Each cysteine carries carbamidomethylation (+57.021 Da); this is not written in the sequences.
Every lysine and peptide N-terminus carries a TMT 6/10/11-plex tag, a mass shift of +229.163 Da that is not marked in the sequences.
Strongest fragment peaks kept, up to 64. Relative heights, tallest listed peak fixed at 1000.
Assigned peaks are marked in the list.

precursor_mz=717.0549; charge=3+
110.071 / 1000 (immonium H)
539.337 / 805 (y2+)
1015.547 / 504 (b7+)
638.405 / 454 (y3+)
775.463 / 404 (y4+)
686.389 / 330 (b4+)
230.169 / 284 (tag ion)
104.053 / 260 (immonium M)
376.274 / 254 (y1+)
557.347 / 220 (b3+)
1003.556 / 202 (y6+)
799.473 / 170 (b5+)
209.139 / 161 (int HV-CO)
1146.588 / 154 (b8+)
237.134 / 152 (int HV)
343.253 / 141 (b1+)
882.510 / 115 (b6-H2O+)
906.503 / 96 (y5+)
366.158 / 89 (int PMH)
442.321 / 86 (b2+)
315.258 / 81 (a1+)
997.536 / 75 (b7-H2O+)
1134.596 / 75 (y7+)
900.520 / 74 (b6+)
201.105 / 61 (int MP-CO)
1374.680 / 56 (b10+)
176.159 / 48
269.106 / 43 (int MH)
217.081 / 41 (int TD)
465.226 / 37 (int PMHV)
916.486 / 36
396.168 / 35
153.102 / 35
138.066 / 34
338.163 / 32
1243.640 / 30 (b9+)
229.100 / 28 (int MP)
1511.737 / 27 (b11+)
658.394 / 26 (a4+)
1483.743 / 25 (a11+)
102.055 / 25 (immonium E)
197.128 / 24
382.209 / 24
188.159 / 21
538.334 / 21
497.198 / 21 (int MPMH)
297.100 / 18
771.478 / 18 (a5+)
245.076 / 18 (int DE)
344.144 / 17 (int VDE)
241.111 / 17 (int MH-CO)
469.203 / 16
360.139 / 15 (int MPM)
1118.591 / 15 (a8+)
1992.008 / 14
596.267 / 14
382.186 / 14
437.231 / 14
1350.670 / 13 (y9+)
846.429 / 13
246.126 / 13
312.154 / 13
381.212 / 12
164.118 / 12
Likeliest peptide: IVDELTDMPMHVYK [0.99]
Mods: only the fixed ones
Error: +3.0 ppm
Explained intensity: 94%
Bond coverage: 13 of 13
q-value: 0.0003
Protein's organism: Nematostella vectensis

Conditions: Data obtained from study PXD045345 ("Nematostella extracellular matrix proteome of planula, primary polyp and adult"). The sample under study is from Nematostella vectensis. Experimental condition: material: decellularized mesoglea (extracellular matrix). Protease for the digest: trypsin. The mass spectrometer used for acquisition was Q Exactive.